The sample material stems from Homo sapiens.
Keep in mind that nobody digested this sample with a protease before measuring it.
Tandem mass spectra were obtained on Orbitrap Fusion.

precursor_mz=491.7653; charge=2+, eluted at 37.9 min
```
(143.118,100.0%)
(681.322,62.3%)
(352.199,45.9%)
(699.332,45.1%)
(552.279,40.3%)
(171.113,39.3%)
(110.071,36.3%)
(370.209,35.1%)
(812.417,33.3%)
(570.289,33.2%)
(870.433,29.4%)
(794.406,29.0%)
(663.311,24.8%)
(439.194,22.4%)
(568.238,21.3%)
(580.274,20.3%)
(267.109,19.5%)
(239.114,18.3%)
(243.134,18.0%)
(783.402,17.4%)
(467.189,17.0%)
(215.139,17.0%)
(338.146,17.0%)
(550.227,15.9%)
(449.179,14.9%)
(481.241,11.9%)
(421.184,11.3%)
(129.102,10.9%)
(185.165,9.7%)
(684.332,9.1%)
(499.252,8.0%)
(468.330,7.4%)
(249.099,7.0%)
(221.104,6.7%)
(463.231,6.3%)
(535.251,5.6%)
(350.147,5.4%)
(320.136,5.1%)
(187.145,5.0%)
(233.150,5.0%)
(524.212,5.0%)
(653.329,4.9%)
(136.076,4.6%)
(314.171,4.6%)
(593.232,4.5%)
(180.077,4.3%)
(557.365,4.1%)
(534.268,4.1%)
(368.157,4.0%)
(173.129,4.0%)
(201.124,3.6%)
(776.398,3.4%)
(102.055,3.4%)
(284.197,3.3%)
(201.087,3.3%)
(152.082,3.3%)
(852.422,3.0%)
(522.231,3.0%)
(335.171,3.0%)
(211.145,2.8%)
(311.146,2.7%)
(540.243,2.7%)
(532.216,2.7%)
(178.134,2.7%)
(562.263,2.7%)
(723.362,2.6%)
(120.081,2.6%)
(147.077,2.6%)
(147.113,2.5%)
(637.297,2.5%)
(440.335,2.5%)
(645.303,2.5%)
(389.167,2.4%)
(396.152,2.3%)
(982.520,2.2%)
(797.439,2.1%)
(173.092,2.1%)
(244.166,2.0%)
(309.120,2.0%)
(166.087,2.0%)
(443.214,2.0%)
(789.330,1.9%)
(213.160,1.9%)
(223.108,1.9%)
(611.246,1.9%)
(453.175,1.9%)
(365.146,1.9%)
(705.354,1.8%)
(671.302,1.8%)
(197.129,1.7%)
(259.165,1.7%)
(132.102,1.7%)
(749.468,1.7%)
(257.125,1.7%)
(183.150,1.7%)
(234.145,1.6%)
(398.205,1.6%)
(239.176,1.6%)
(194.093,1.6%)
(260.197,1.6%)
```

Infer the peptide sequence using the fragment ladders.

The neutral mass calculated from the precursor m/z 491.7653 and charge 2+ is 981.516 Da.

y ladder, starting at 19.018 for water plus a proton, read from the C-terminus:
y1 132.102: +113.084 = L/I
y2 233.150: +101.048 = T
y3 370.209: +137.059 = H
y4 499.252: +129.043 = E
y5 570.289: +71.037 = A
y6 699.332: +129.043 = E
y7 812.417: +113.085 = L/I
The last y ion falls 170.11 short of MH+, which corresponds to a gap that may be A + V, or G + L/I (this step gives no order)

We read the b series from the N-terminus, starting from a proton (1.007):
b2 171.113: +170.106 = a gap that may be A + V, or G + L/I (this step gives no order)
b3 284.197: +113.084 = L/I

Combined: [170.106 Da]LEAEHTL. These steps give only the mass of each gap. I and L are not distinguished.

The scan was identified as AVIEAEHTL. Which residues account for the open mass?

AV weighs 170.106, for the gap of 170.106.
Its calculated mass is 981.513 Da, and the precursor gives 981.516.

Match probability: 0.99
Peak annotations:
143.118  a_2
681.322  y_6-H2O
352.199  y_3-H2O
699.332  y_6
552.279  y_5-H2O
171.113  b_2
110.071  Imm-H
370.209  y_3
812.417  y_7
570.289  y_5
794.406  y_7-H2O
439.194  AEHT internal
267.109  EH internal
239.114  HT internal
243.134  IE internal
467.189  EAEH internal
215.139  y_2-H2O
338.146  AEH internal
481.241  y_4-H2O
185.165  VI-CO internal
499.252  y_4
249.099  EH-H2O internal
221.104  HT-H2O internal
350.147  EHT-H2O internal
320.136  AEH-H2O internal
233.150  y_2
314.171  IEA internal
368.157  EHT internal
102.055  Imm-E
284.197  b_3
201.087  EA internal
982.520  parent
173.092  EA-CO internal
443.214  IEAE internal
213.160  VI internal
132.102  y_1